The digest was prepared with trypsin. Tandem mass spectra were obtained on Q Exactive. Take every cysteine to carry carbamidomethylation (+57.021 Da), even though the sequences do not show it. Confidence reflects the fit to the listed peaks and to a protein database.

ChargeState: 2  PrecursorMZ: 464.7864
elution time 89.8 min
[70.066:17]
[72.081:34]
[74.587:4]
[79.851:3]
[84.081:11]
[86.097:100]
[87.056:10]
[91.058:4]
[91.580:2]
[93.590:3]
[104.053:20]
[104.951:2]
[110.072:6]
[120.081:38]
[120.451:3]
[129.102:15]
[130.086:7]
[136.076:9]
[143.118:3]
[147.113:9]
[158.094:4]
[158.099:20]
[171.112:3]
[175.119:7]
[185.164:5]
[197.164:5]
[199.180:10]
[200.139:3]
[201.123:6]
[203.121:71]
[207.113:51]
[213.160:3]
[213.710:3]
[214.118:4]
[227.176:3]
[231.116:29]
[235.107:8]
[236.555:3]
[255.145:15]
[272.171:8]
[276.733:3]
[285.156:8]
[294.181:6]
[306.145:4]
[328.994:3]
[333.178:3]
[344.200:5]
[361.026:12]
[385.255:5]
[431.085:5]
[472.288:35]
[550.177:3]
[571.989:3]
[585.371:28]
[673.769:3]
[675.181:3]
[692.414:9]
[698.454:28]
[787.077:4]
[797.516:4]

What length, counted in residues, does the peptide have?
8 residues.

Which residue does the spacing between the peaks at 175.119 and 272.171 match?
Measured gap 97.052 versus residue mass 97.053: a match to proline (P).

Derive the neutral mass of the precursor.
It comes to 927.558 Da, via (m/z − 1.00728) × 2.

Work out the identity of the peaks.
immonium P 70.066; immonium V 72.081; immonium L/I 86.097; immonium M 104.053; y1-NH3 158.094; y1 175.119; a2 185.164; b2 213.160; y2-NH3 255.145; y2 272.171; b3 344.200; y3 385.255; y5 585.371

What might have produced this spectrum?
LVMSILPR
Confidence: 0.95
Alternative assignments: none close

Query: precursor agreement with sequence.
The m/z should be 464.7861 in theory, so the error is +0.7 ppm.

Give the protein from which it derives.
Adenylate cyclase type 8 (A0A8C4F191), residues 305 to 312.

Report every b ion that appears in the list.
b2 and b3.